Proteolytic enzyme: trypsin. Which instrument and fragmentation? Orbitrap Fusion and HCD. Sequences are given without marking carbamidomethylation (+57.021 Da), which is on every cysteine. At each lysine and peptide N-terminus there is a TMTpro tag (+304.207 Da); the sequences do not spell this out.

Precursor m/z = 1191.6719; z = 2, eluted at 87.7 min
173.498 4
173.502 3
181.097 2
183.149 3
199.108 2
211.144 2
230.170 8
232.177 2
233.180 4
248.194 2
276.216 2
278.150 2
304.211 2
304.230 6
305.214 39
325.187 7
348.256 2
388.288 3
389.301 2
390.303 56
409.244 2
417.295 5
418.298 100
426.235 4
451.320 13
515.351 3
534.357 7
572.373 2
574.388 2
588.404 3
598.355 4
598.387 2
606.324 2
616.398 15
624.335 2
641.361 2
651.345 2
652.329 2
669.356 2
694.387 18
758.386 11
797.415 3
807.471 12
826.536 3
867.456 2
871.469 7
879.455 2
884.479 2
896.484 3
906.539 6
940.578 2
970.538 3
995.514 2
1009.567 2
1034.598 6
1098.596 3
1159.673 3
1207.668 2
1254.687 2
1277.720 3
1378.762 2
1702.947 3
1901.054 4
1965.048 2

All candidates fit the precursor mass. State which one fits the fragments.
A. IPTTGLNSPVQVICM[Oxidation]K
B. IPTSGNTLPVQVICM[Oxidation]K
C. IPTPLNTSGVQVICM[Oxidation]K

(C)

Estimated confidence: 99%
Matched peaks: 451.320 y1, 598.355 y2, 758.386 y3, 871.469 y4, 970.538 y5, 1098.596 y6, 1254.687 y8, 1965.048 y15, 418.298 b1, 515.351 b2, 616.398 b3, 826.536 b5, 940.578 b6, 534.357 y2-CH4SO, 694.387 y3-CH4SO, 807.471 y4-CH4SO, 906.539 y5-CH4SO, 1034.598 y6-CH4SO, 1277.720 y9-CH4SO, 1378.762 y10-CH4SO, 1702.947 y13-CH4SO, 1901.054 y15-CH4SO, 598.387 b3-H2O, 390.303 a1, 588.404 a3, 1159.673 p-CH4SO 2+, 181.097 internal PT-H2O, 183.149 internal PL-CO, 199.108 internal PT, 211.144 internal PL, 325.187 internal PLN, 409.244 internal PTPL, 426.235 internal TPLN, 624.335 internal PTPLNT, 305.214 tag ion